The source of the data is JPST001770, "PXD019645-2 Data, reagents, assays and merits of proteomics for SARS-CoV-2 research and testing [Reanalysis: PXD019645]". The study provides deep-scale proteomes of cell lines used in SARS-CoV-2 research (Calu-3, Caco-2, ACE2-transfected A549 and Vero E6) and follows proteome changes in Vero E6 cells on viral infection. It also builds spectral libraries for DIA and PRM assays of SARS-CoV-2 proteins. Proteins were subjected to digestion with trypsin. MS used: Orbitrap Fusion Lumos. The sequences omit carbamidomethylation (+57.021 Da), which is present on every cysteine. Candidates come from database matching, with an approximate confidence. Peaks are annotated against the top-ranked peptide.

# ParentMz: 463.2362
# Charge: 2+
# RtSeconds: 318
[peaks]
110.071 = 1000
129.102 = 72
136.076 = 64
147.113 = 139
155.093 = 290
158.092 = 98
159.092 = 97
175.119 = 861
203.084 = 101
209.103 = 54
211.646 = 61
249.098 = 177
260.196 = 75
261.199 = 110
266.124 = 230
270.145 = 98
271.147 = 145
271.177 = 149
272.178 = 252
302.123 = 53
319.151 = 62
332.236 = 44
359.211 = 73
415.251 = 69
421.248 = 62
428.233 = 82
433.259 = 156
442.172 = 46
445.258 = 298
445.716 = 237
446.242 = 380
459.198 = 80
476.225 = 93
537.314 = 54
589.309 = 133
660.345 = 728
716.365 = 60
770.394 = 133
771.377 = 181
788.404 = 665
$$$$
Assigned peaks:
m/z 175.12: y1 +R
m/z 476.23: y3 +WD
m/z 589.31: y4 +L
m/z 660.35: y5 +A
m/z 788.40: y6 +Q
m/z 266.12: b2 +HQ
m/z 158.09: y1-NH3
m/z 459.20: y3-NH3
m/z 770.39: y6-H2O
m/z 771.38: y6-NH3
m/z 249.10: b2-NH3
m/z 319.15: b3-H2O
m/z 110.07: imm. H
m/z 159.09: imm. W
Best match: HQALWDR
Probability: 0.99
Theoretical neutral mass: 924.4566 Da
Matched intensity: 58%
Bonds covered: 5 of 6
Neutral mass: 924.458 Da
Order taken from the database: W5-D6